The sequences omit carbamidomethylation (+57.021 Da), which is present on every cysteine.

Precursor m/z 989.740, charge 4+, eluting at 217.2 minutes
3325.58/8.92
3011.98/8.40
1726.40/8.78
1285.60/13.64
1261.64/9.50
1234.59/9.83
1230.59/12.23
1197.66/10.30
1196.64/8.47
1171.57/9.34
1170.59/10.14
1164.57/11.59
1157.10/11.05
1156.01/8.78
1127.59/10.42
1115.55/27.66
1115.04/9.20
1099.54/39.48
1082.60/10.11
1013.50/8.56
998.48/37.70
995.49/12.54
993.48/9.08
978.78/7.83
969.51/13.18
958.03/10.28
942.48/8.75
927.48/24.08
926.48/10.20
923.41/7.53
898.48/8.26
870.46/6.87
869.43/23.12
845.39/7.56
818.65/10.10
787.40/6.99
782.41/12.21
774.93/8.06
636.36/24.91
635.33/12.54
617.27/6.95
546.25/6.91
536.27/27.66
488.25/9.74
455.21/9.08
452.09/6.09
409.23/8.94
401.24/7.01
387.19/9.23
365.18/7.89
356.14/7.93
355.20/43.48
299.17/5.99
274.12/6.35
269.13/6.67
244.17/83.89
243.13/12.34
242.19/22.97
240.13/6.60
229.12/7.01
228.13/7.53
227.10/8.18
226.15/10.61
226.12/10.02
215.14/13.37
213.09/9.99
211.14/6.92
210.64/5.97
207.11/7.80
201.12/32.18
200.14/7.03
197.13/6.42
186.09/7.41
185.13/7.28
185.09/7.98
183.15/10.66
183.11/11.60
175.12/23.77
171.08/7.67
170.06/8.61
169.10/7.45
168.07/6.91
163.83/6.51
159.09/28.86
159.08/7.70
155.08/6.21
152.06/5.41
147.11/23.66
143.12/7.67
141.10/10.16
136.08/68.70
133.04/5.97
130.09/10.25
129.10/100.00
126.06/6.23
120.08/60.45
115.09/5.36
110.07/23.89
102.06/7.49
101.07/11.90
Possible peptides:
* LKTEPEEVSIEDSAQSDLKEVMVLN(+0.98)ATESFVYEPK, favoured
* LKTEPEEVSIEDSAQSDLKEVMVLNATESFVYEPK picked at isotope +1, outside chance
Protein match: Gamma-interferon-inducible protein 16 (IFI16, Q16666) | Location: 560-594 | Species: Homo sapiens
Annotation, taking the likeliest candidate: 147.11 = y1 +K; 244.17 = y2 +P; 536.27 = y4 +YE; 635.33 = y5 +V; 782.41 = y6 +F; 869.43 = y7 +S; 998.48 = y8 +E; 1099.54 = y9 +T; 1170.59 = y10 +A; 1285.60 = y11 +N(+0.98); 242.19 = b2 +LK; 926.48 = b8; 1013.50 = b9 +S; 1115.04 = b20++; 1164.57 = b21++ +V; 129.10 = y1-H2O; 130.09 = y1-NH3; 226.15 = y2-H2O; 355.20 = y3-H2O; 995.49 = b9-H2O; 356.14 = int. EPE; 455.21 = int. PEEV; 488.25 = int. KEVM; 101.07 = immonium Q; 102.06 = immonium E; 120.08 = immonium F; 136.08 = immonium Y

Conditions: The sample was taken from Homo sapiens. Recorded for this sample: material: primary fibroblasts; treatment: untreated control; extract: nuclear protein fraction; method: LC-MS/MS Q Exactive, data-dependent, label-free. Proteins were cut into peptides with trypsin. Acquired with HCD fragmentation.